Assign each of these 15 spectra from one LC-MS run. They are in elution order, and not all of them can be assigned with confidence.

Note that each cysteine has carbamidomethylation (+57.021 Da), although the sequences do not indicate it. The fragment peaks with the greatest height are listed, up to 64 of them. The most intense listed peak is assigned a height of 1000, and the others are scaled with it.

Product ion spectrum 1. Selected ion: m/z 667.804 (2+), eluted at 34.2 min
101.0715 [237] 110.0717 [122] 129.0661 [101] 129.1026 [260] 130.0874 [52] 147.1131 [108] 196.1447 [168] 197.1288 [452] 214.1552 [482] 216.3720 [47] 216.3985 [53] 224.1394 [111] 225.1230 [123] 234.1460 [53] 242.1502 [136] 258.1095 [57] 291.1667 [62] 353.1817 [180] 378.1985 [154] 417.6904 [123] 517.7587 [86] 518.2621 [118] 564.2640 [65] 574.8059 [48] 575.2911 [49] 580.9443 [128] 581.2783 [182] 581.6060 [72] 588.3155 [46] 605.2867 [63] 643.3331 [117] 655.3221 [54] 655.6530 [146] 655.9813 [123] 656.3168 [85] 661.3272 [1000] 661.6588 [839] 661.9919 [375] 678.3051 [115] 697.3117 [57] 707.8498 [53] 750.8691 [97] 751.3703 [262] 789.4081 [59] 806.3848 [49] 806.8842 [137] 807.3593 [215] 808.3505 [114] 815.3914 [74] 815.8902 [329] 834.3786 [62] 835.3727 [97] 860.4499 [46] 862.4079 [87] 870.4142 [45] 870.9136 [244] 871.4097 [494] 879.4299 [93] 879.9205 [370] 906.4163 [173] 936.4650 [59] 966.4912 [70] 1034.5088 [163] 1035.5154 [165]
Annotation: y1+ = 147.1131 | y6+ = 518.2621 | y7+ = 605.2867 | y9+ = 789.4081 | y10+ = 860.4499 | y1-H2O+ = 129.1026 | y1-NH3+ = 130.0874
Proposed sequence: AENCAALSGAAN[Deamidated]GK [50%]
Measured neutral mass: 1333.593 Da

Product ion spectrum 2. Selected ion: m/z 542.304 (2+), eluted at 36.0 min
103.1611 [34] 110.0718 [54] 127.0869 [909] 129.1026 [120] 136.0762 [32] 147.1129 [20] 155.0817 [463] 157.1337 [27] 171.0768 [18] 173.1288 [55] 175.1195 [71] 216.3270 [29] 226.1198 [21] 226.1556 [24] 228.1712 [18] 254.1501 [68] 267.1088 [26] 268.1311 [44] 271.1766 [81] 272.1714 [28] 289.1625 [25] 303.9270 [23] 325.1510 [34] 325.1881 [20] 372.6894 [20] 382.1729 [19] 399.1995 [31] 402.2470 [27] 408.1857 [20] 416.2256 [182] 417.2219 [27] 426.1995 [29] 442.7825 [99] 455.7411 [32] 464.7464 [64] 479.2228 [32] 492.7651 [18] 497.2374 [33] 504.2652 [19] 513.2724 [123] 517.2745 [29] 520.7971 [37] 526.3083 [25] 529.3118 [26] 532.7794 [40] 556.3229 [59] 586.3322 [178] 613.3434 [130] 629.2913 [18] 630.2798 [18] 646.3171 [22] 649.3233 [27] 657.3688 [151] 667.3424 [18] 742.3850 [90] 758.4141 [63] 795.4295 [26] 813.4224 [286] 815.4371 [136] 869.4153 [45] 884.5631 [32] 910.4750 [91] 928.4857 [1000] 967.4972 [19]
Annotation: y1+ = 175.1195 | y2+ = 289.1625 | y3+ = 402.2470 | y5+ = 556.3229 | y6+ = 613.3434 | y7+ = 742.3850 | y8+ = 813.4224 | y9++ = 492.7651 | b2+ = 271.1766 | b8+ = 795.4295 | y9-NH3+ = 967.4972 | b2-NH3+ = 254.1501 | b3-NH3+ = 325.1881
Proposed sequence: VK[Carbamyl]AEGPGLNR [65%] / [Carbamyl]-VKAEGPGLNR [25%]
These differ only in where the modification sits.
Measured neutral mass: 1082.593 Da

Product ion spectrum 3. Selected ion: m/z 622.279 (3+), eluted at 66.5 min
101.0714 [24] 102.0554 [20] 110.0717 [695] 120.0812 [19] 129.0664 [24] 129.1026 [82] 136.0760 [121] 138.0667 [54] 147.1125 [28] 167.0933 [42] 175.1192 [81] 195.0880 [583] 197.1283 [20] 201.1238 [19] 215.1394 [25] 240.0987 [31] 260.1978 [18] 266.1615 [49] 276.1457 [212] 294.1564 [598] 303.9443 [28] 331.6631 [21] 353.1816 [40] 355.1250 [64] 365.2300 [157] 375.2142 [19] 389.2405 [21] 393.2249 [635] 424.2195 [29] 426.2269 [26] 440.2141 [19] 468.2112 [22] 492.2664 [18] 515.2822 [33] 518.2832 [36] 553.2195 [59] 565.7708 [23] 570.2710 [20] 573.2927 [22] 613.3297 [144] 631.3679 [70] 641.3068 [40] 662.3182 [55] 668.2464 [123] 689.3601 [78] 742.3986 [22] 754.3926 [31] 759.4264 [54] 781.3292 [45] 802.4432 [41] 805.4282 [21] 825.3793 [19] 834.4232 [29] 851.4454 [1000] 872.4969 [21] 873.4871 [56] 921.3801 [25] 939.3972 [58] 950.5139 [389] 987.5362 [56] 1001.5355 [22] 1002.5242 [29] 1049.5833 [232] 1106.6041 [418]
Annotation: y1+ = 175.1192 | y3+ = 553.2195 | y4+ = 668.2464 | y5+ = 781.3292 | y7+ = 939.3972 | b5+ = 515.2822 | b6+ = 662.3182 | b6++ = 331.6631 | b7+ = 825.3793 | y7-H2O+ = 921.3801 | imm Y = 136.0760
Proposed sequence: KGTDIM[Oxidation]YTGTLDCW[Dioxidation]R [40%]
Measured neutral mass: 1863.815 Da

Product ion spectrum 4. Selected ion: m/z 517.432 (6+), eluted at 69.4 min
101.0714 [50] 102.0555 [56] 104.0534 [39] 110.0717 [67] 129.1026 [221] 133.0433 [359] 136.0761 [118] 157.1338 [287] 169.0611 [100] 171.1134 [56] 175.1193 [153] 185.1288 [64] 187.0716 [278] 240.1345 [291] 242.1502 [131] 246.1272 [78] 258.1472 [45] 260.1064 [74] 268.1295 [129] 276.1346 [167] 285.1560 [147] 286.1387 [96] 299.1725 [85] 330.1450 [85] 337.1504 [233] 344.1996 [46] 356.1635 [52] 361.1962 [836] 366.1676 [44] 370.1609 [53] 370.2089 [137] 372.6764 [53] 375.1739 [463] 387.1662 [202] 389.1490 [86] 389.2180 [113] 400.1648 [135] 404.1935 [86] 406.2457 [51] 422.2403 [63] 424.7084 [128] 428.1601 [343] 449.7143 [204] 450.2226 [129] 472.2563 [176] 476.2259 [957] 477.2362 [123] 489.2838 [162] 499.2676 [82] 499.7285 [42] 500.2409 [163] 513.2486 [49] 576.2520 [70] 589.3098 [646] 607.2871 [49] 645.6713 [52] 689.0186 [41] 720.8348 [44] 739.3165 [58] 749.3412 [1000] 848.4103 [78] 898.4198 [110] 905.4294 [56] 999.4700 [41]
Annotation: y5+ = 607.2871 | y6++ = 372.6764 | y8+ = 898.4198 | y8++ = 449.7143 | y9+ = 999.4700 | y9++ = 500.2409 | y13++ = 720.8348 | b2+ = 185.1288 | b8+ = 905.4294 | y1-H2O+ = 129.1026 | y2-NH3+ = 258.1472 | a2+ = 157.1338 | imm Q = 101.0714 | imm E = 102.0555 | imm M = 104.0534 | imm H = 110.0717 | imm C(cam) = 133.0433 | imm Y = 136.0761
Proposed sequence: ALSD[Dehydrated]HHVYLEGTLLKPNMVTPGHACTQK [20%] / ALS[Dehydrated]DHHVYLEGTLLKPNMVTPGHACTQK [15%]
These differ only in where the modification sits.
Measured neutral mass: 3098.548 Da

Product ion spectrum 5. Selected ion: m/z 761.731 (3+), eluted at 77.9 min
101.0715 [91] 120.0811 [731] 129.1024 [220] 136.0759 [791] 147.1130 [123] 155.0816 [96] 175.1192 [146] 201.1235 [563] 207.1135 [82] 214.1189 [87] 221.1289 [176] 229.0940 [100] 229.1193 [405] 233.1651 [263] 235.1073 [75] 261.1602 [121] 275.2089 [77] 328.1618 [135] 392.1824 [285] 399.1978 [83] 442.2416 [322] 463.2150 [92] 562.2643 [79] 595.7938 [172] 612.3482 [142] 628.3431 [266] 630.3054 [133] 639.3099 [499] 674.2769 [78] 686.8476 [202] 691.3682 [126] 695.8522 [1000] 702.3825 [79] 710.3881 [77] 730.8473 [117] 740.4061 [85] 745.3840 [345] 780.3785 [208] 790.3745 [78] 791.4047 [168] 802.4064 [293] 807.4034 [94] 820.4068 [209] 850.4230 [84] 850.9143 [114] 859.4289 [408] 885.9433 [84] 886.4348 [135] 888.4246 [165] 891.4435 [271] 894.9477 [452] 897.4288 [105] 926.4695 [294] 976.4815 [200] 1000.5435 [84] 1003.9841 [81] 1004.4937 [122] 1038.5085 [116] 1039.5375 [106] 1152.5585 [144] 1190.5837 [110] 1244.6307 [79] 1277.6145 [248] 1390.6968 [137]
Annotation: y1+ = 175.1192 | y4+ = 442.2416 | y6+ = 612.3482 | y7+ = 740.4061 | y9+ = 926.4695 | y14++ = 710.3881 | b9+ = 807.4034 | b14+ = 1244.6307 | b9-NH3+ = 790.3745 | imm Q = 101.0715
Proposed sequence: GSQGPP[Oxidation]GPIGPP[Oxidation]GLIGEQGIP[Oxidation]GPR [30%]
Measured neutral mass: 2282.171 Da

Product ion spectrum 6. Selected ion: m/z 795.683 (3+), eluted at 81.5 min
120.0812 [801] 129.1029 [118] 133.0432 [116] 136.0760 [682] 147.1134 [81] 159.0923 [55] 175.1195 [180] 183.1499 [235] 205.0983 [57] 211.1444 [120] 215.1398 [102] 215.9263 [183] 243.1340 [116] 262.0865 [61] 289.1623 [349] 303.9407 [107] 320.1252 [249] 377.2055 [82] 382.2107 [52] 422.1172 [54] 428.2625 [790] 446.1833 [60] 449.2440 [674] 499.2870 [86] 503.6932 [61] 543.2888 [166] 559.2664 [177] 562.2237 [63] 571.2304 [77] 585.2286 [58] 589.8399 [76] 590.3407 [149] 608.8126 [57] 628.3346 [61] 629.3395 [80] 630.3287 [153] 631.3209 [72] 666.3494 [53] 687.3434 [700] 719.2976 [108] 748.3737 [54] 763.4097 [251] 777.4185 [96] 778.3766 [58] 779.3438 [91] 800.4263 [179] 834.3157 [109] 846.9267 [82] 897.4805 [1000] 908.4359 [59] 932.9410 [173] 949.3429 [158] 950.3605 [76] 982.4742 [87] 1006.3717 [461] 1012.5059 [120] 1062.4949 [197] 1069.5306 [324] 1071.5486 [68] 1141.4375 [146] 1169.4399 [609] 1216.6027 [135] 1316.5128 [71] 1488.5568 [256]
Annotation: y1+ = 175.1195 | y4+ = 428.2625 | y5+ = 543.2888 | y6+ = 630.3287 | y7+ = 687.3434 | y8+ = 800.4263 | y9+ = 897.4805 | y9++ = 449.2440 | y10+ = 1012.5059 | y11+ = 1069.5306 | y12+ = 1216.6027 | b3+ = 446.1833 | b4+ = 559.2664 | b5+ = 719.2976 | b6+ = 834.3157 | b7+ = 949.3429 | b8+ = 1006.3717 | b8++ = 503.6932 | b9+ = 1169.4399 | b9++ = 585.2286 | b10+ = 1316.5128 | b12+ = 1488.5568 | a9+ = 1141.4375 | int PL-CO = 183.1499 | int FG = 205.0983 | int PL = 211.1444 | int EL-CO = 215.1398 | int EL = 243.1340 | int FGD = 320.1252 | imm F = 120.0812 | imm C(cam) = 133.0432 | imm Y = 136.0760
Proposed sequence: RCELCDDGYFGDPLGSN[Deamidated]GPVR [99%]
Formula: C99H149N29O36S2 | Calculated mass: 2384.0161 Da | Intensity explained: 74% | Measured neutral mass: 2384.027 Da

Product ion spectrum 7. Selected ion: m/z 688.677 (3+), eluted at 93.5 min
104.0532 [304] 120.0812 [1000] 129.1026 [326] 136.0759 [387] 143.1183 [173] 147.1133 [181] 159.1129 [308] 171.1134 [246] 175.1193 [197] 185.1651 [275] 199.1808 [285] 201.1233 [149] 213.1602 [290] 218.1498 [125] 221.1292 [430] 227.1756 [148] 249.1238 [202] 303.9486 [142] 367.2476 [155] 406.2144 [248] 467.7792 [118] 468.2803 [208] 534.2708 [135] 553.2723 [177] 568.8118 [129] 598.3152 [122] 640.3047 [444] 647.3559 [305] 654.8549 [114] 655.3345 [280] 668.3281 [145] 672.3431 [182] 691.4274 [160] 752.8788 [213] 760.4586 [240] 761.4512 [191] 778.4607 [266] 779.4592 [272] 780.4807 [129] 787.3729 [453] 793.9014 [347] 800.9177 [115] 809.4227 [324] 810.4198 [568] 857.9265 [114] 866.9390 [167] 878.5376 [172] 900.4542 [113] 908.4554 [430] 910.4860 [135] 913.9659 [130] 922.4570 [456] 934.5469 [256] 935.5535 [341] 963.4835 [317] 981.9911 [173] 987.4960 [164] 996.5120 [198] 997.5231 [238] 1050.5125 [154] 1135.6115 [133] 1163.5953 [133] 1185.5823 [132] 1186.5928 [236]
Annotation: y1+ = 175.1193 | y4+ = 553.2723 | y5+ = 640.3047 | y6+ = 787.3729 | y7+ = 900.4542 | y8+ = 987.4960 | y12++ = 752.8788 | y13++ = 809.4227 | y14++ = 857.9265 | y15++ = 908.4554 | y16++ = 981.9911 | b2+ = 249.1238 | y13-NH3++ = 800.9177 | a2+ = 221.1292 | imm F = 120.0812 | imm Y = 136.0759
Proposed sequence: TFTD[Dehydrated]LTRPYSIFSYNTR [55%] / TFT[Dehydrated]DLTRPYSIFSYNTR [30%]
These differ only in where the modification sits.
Measured neutral mass: 2063.009 Da

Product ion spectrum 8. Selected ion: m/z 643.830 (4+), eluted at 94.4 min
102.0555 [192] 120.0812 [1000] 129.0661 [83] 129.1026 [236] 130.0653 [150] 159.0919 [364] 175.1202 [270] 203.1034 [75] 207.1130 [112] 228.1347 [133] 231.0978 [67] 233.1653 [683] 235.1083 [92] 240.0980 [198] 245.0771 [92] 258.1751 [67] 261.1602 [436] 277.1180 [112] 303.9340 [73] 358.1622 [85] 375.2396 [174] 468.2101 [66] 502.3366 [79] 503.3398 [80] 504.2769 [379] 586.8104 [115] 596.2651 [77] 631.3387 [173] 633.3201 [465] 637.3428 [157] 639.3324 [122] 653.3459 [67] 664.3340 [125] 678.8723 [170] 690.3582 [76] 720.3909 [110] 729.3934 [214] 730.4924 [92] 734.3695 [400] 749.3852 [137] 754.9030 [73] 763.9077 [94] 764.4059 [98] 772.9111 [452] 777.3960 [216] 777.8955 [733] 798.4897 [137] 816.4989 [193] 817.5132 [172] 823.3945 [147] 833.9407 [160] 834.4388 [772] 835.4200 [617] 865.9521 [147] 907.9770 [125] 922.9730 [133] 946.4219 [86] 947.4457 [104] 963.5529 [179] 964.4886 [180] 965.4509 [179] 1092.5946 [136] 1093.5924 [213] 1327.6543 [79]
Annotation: y1+ = 175.1202 | y4++ = 258.1751 | y10++ = 586.8104 | y12++ = 678.8723 | y13++ = 729.3934 | y14++ = 772.9111 | y15++ = 865.9521 | y16++ = 922.9730 | y17+++ = 653.3459 | y13-H2O++ = 720.3909 | y14-H2O++ = 763.9077 | y14-NH3++ = 764.4059 | b2-NH3+ = 240.0980 | b4-NH3+ = 468.2101 | b5-H2O+ = 596.2651 | b7-H2O+ = 823.3945 | int LDE = 358.1622 | imm E = 102.0555 | imm W = 159.0919
Proposed sequence: QQLDELNWSTALAEGERDALRR with an M+1 precursor [90%]
Formula: C108H175N35O38 | Calculated mass: 2570.2837 Da | Intensity explained: 23% | Measured neutral mass: 2571.291 Da (M+1 peak)

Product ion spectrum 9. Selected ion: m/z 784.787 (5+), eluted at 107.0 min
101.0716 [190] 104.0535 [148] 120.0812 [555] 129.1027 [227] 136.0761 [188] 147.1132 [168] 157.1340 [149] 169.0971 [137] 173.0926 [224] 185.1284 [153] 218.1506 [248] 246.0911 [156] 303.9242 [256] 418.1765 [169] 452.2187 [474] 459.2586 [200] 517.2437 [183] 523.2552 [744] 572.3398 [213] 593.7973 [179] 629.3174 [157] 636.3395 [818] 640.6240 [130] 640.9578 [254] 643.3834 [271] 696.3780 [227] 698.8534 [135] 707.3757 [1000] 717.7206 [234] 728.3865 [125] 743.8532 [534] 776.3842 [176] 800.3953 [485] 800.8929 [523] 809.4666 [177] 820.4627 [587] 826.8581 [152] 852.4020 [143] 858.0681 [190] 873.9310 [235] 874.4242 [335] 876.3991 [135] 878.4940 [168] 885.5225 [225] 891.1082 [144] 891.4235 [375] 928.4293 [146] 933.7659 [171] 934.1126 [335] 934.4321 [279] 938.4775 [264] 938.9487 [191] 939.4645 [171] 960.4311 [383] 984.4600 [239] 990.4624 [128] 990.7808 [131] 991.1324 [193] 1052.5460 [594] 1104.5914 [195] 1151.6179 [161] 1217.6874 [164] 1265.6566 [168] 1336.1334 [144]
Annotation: y1+ = 147.1132 | y2+ = 218.1506 | y4+ = 452.2187 | y5+ = 523.2552 | y6+ = 636.3395 | y7+ = 707.3757 | y8+ = 820.4627 | b10++ = 593.7973 | b11++ = 629.3174 | b13++ = 743.8532 | b14++ = 800.3953 | b15++ = 873.9310 | b22+++ = 858.0681 | b23++ = 1336.1334 | b24+++ = 933.7659 | y1-H2O+ = 129.1027 | y5-CH4SO+ = 459.2586 | y6-CH4SO+ = 572.3398 | y7-CH4SO+ = 643.3834 | y11-NH3+ = 1104.5914 | int LA-CO = 157.1340 | int LA = 185.1284 | imm Q = 101.0716 | imm M = 104.0535 | imm F = 120.0812 | imm Y = 136.0761 | b14++ iso1 = 800.8929
Proposed sequence: YGVKPHDIFEANDLFENTN[Deamidated]HTQVQSTLLALASM[Oxidation]AK [40%] / YGVKPHDIFEANDLFEN[Deamidated]TNHTQVQSTLLALASM[Oxidation]AK [30%] / YGVKPHDIFEANDLFENTNHTQ[Deamidated]VQSTLLALASM[Oxidation]AK [5%]
These differ only in where the modification sits.
Measured neutral mass: 3918.899 Da

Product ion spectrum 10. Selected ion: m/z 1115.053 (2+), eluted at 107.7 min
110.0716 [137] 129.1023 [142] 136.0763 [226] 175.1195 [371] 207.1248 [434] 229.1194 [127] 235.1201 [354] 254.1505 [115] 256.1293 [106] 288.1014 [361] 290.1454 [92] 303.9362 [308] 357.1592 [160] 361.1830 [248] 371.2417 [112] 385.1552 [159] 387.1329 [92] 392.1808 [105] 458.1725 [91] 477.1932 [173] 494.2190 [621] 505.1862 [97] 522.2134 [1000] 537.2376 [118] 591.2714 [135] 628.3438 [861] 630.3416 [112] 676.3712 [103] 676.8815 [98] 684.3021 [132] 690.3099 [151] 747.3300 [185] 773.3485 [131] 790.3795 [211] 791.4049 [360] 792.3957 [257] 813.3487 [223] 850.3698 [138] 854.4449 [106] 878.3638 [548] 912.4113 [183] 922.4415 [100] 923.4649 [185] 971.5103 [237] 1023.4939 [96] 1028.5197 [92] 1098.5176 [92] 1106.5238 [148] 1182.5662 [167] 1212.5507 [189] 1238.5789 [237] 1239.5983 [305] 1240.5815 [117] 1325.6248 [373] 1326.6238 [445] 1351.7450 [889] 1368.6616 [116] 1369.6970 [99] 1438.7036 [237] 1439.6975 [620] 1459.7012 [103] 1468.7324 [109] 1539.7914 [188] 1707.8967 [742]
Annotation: none made
Proposed sequence: no peptide assigned
Measured neutral mass: 2228.091 Da

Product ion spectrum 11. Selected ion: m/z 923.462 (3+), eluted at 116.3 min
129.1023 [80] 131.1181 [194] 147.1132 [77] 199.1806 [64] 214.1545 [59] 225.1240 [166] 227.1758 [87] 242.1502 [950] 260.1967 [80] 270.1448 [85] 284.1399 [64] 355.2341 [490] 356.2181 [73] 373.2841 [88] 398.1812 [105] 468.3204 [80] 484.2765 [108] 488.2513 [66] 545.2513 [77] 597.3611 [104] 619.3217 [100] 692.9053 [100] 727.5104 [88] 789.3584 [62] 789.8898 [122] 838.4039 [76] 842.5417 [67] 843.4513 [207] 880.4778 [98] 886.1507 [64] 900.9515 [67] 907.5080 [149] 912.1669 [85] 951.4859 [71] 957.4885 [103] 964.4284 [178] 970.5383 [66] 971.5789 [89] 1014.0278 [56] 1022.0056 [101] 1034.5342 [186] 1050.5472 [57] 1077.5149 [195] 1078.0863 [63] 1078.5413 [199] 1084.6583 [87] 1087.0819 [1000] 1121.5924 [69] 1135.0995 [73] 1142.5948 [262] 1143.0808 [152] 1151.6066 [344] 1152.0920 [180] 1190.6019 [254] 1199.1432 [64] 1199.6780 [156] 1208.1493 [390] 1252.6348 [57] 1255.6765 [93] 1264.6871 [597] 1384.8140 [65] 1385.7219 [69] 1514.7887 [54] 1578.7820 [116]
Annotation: none made
Proposed sequence: none found
Measured neutral mass: 2767.364 Da

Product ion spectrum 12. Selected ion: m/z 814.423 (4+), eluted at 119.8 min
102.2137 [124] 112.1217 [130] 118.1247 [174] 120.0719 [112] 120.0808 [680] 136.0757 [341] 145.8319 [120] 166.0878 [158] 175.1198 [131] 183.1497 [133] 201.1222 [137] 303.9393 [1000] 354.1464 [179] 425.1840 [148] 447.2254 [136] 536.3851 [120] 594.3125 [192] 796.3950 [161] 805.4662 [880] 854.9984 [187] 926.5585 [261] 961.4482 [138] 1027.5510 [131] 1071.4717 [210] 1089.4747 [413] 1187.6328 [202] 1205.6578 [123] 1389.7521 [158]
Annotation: y4+ = 447.2254 | y11+ = 1187.6328 | y11++ = 594.3125 | y15++ = 805.4662 | y16++ = 854.9984 | b10+ = 1089.4747 | b10-H2O+ = 1071.4717 | int PLLVL = 536.3851 | imm F = 120.0808
Proposed sequence: AVMDHVSDSFLETNVPLLVLIEAAKN[Deamidated]GNEK [55%]
Measured neutral mass: 3253.663 Da

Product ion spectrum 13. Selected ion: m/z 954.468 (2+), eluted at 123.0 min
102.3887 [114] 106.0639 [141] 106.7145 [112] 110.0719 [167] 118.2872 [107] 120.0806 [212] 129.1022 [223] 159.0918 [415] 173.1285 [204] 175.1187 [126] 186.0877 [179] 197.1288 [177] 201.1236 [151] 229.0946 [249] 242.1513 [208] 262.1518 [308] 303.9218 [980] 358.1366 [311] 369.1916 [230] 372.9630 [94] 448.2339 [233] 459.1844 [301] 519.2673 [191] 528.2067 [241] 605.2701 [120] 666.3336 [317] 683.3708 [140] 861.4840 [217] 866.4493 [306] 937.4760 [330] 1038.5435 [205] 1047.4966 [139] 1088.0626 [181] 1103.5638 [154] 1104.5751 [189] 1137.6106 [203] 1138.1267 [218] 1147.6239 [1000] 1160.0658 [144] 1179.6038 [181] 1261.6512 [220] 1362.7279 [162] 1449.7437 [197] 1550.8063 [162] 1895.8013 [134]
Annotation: y1+ = 175.1187 | y2+ = 262.1518 | y3+ = 448.2339 | y4+ = 519.2673 | y5+ = 666.3336 | y7+ = 866.4493 | y8+ = 937.4760 | y10+ = 1147.6239 | y11+ = 1261.6512 | y12+ = 1362.7279 | y13+ = 1449.7437 | y14+ = 1550.8063 | b2+ = 229.0946 | b3+ = 358.1366 | b4+ = 459.1844 | b5-H2O+ = 528.2067 | int SI-CO = 173.1285 | int SI = 201.1236 | imm F = 120.0806 | imm W = 159.0918
Proposed sequence: [Carbamyl]-GQETSTNPIASIFAWSR [85%]
Formula: C83H126N24O28 | Calculated mass: 1906.9173 Da | Intensity explained: 53% | Measured neutral mass: 1906.921 Da

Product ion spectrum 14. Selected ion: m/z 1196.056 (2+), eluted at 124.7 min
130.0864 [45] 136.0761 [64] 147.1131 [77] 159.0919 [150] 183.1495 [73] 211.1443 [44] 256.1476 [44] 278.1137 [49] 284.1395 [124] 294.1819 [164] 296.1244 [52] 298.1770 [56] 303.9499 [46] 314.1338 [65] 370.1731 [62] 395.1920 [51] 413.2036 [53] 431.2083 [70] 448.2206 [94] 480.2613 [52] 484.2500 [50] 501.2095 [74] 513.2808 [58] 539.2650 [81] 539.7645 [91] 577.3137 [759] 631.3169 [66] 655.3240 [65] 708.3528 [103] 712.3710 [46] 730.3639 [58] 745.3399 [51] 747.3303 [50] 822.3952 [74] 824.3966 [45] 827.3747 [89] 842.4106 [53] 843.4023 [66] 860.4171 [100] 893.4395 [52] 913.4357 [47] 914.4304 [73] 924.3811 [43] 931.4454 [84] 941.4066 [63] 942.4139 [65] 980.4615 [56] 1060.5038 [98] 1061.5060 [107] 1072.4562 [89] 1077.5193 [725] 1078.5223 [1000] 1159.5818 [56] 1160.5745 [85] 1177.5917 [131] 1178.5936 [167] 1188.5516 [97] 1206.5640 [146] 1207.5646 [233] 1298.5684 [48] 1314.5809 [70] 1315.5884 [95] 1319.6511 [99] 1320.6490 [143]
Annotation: y1+ = 147.1131 | y2+ = 294.1819 | y3+ = 480.2613 | y4+ = 577.3137 | y5+ = 708.3528 | y6+ = 822.3952 | y7+ = 893.4395 | y8+ = 980.4615 | y9+ = 1077.5193 | y10+ = 1206.5640 | y11+ = 1319.6511 | b2+ = 211.1443 | b3+ = 298.1770 | b6+ = 655.3240 | b8+ = 827.3747 | b9+ = 941.4066 | b10+ = 1072.4562 | b12+ = 1314.5809 | y1-NH3+ = 130.0864 | y9-NH3+ = 1060.5038 | y10-H2O+ = 1188.5516 | b9-NH3+ = 924.3811 | a2+ = 183.1495 | int PW = 284.1395 | int EPS-H2O = 296.1244 | int EPS = 314.1338 | int PSAN = 370.1731 | int PWF = 431.2083 | imm W = 159.0919 | b9+ iso1 = 942.4139 | y9-NH3+ iso1 = 1061.5060 | b12+ iso1 = 1315.5884 | y11+ iso1 = 1320.6490
Proposed sequence: PISGWNGDNMLEPSANMPWFK [99%]
Formula: C108H155N27O31S2 | Calculated mass: 2390.0824 Da | Intensity explained: 56% | Measured neutral mass: 2390.097 Da

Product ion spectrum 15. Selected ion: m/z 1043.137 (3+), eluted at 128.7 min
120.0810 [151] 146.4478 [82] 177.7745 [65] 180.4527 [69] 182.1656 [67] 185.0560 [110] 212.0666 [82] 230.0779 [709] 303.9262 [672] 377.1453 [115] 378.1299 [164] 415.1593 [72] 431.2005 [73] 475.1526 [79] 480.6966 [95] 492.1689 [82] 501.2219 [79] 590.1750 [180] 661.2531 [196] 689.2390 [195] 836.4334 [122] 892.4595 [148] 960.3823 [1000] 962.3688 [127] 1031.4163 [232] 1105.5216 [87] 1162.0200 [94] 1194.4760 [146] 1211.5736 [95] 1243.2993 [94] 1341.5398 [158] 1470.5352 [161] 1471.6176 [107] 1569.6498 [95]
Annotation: y4+ = 501.2219 | y5+ = 661.2531 | y7+ = 960.3823 | y7++ = 480.6966 | y8+ = 1031.4163 | y9+ = 1194.4760 | y10+ = 1341.5398 | y12+ = 1569.6498 | y19++ = 1162.0200 | y20++ = 1211.5736 | b2+ = 230.0779 | b3+ = 377.1453 | b4+ = 492.1689 | b2-H2O+ = 212.0666 | b4-NH3+ = 475.1526 | b5-NH3+ = 590.1750 | b6-NH3+ = 689.2390 | int FDD = 378.1299 | int NNAD = 415.1593 | imm F = 120.0810
Proposed sequence: DNFDDVVNNADIILVEFYAP[Oxidation]WCGHCK [35%] / DNFDDVVNNADIILVEFYAPW[Oxidation]CGHCK [5%]
These differ only in where the modification sits.
Measured neutral mass: 3126.389 Da

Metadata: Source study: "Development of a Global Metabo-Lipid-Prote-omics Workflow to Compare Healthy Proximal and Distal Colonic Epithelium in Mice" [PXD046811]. The sample under study is from Mus musculus. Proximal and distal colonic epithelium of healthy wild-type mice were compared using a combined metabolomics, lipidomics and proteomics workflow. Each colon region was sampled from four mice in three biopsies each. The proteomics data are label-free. Sample details: genotype: wild type; health: healthy. Digestion protease: trypsin. Spectra were recorded on Q Exactive HF-X using HCD fragmentation.